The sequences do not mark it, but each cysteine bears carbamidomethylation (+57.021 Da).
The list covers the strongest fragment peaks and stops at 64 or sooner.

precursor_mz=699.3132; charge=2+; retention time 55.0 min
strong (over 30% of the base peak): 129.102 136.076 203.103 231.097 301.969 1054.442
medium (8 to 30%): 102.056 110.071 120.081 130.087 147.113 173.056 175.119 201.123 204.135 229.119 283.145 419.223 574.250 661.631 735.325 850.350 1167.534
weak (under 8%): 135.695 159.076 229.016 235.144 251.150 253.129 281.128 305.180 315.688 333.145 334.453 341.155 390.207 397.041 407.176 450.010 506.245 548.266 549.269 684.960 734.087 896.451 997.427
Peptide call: TEIGFDSEEASGR, 99%
Calculated monoisotopic mass: 1396.6107 Da; Precursor mass error: +0.9 ppm; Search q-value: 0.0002; Residues the ladder does not order: T1-E2, S7-E9, A10-G12
Identified fragments: imm(E) 102.056, imm(F) 120.081, internal-AS 159.076, y1 175.119, a2 203.103, b2 231.097, y4 390.207, b5 548.266, y7 735.325, y8 850.350, y9 997.427, y10 1054.442, y11 1167.534

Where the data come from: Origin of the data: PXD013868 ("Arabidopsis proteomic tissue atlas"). The sample analysed here came from Arabidopsis thaliana. Enzyme used for proteolysis: trypsin. The fragmentation method was HCD, and the measurements were made on Q Exactive HF.